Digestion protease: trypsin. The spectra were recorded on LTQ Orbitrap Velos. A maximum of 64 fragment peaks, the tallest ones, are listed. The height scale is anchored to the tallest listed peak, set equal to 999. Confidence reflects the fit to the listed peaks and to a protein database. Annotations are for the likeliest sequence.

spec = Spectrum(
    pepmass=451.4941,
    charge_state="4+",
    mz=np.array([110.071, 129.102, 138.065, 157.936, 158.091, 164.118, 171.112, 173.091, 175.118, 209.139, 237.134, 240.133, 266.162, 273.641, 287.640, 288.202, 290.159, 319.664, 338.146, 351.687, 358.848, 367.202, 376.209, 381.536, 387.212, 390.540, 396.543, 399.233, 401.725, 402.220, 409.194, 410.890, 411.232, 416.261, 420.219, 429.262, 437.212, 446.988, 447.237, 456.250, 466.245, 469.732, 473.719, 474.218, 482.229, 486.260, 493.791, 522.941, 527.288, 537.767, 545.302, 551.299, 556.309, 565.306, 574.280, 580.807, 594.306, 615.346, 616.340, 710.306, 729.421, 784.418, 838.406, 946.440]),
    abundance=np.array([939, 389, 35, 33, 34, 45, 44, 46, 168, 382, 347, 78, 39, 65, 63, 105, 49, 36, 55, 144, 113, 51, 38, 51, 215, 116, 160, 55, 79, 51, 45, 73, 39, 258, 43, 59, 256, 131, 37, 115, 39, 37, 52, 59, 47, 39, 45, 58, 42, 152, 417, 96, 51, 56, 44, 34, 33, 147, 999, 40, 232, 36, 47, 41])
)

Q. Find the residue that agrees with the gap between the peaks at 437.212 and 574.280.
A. Spacing 137.068 -> histidine (H), residue mass 137.059.

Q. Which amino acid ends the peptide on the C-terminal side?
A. Arginine, symbol R.

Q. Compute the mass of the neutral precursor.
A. 1801.947 Da [(m/z − 1.00728) × 4].

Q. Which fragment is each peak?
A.
175.118,y1 +R
288.202,y2 +L
416.261,y3 +Q
545.302,y4 +E
616.340,y5 +A
729.421,y6 +I
429.262,y7 2+ +K
493.791,y8 2+ +E
551.299,y9 2+ +D
615.346,y10 2+ +K
456.250,y11 3+ +H
522.941,y13 3+ +AE
237.134,b2 +HV
437.212,b4 +AE
574.280,b5 +H
287.640,b5 2+
351.687,b6 2+ +K
409.194,b7 2+ +D
946.440,b8 +E
473.719,b8 2+
537.767,b9 2+ +K
358.848,b9 3+
594.306,b10 2+ +I
396.543,b10 3+
420.219,b11 3+ +A
158.091,y1-NH3
399.233,y3-NH3
527.288,y4-H2O
290.159,b3-H2O
209.139,a2
446.988,precursor-H2O 4+
447.237,precursor-NH3 4+
171.112,int VA
266.162,int HK
338.146,int AEH
110.071,imm H
474.218,b8 2+ 13C

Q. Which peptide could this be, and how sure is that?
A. HVAEHKDEKIAEQLR
How sure: 0.99

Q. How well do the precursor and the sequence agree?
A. The computed m/z is 451.4932; the error is therefore +2.1 ppm.

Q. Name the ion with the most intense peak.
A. The peak at m/z 616.340 belongs to y5, i.e. the last 5 residues (AEQLR), charge 1+.